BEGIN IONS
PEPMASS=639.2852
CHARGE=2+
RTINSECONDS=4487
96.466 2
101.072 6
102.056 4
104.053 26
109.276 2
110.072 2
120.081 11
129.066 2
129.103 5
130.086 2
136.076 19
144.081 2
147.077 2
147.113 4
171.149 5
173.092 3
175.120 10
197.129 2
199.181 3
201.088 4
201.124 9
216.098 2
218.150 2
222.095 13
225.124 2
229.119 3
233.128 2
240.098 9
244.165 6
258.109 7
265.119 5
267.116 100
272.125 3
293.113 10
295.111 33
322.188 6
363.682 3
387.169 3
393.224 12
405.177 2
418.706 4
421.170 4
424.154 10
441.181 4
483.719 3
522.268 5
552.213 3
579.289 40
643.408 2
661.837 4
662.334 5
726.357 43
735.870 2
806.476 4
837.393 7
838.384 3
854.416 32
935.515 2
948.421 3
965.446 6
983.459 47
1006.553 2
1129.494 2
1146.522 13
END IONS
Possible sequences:
#1 MYEQFGEAFR	99%
Formula: C58H80N14O17S | Calculated monoisotopic mass: 1276.5547 Da | Share of listed intensity explained: 83% | Bonds covered: 9 of 9 | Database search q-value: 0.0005 | Protein's organism: Pristionchus pacificus | Order taken from the database: none
Fragment annotation: 175.120 [y1], 322.188 [y2], 393.224 [y3], 522.268 [y4], 579.289 [y5], 726.357 [y6], 363.682 [y6²⁺], 854.416 [y7], 983.459 [y8], 1146.522 [y9], 295.111 [b2], 424.154 [b3], 552.213 [b4], 837.393 [y7-NH3], 418.706 [y7-H2O²⁺], 965.446 [y8-H2O], 483.719 [y8-NH3²⁺], 1129.494 [y9-NH3], 267.116 [a2], 173.092 [EA-CO internal], 201.088 [EA internal], 240.098 [EQ-H2O internal], 258.109 [EQ internal], 265.119 [YE-CO internal], 293.113 [YE internal], 387.169 [EQF-H2O internal], 405.177 [EQF internal], 421.170 [YEQ internal], 101.072 [imm Q], 102.056 [imm E], 104.053 [imm M], 120.081 [imm F], 136.076 [imm Y]

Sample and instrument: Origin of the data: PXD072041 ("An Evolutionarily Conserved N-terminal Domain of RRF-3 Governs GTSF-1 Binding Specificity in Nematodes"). The study's record names Caenorhabditis briggsae and Pristionchus pacificus. Sample conditions: material: whole animals (gravid adults); genotype: wild type; treatment: IgG control (rabbit IgG); time: adult; extract: immunoprecipitation. Proteins were subjected to digestion with trypsin. Instrument: Q Exactive Plus; fragmentation: HCD.